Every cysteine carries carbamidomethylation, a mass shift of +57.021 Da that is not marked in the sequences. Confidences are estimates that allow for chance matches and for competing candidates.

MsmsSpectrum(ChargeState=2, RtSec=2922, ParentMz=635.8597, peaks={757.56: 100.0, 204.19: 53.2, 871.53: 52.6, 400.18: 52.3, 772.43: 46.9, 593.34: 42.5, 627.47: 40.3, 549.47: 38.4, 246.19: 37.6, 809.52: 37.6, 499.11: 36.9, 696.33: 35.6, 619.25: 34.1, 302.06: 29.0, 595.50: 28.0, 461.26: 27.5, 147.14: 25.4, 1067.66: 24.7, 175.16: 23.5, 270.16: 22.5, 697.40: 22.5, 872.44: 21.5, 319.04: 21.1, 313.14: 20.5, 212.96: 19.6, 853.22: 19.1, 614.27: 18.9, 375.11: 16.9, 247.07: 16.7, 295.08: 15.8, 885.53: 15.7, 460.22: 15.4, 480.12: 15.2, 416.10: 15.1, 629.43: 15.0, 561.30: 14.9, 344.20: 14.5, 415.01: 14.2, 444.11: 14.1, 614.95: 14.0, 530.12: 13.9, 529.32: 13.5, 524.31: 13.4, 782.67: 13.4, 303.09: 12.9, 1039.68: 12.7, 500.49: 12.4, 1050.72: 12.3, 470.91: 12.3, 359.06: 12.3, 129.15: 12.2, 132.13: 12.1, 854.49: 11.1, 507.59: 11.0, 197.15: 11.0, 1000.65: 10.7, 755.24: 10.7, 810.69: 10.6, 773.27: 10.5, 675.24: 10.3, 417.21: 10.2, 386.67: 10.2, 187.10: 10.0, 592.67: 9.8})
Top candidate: unknown

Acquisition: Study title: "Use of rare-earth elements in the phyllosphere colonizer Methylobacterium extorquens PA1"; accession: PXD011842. The sample derives from Methylorubrum extorquens PA1. Recorded for this sample: strain: PA1; material: bacterial cells. Cleaved with trypsin. Measured on Orbitrap Fusion (HCD). Fragments were measured at unit resolution, so match them within 0.5 m/z.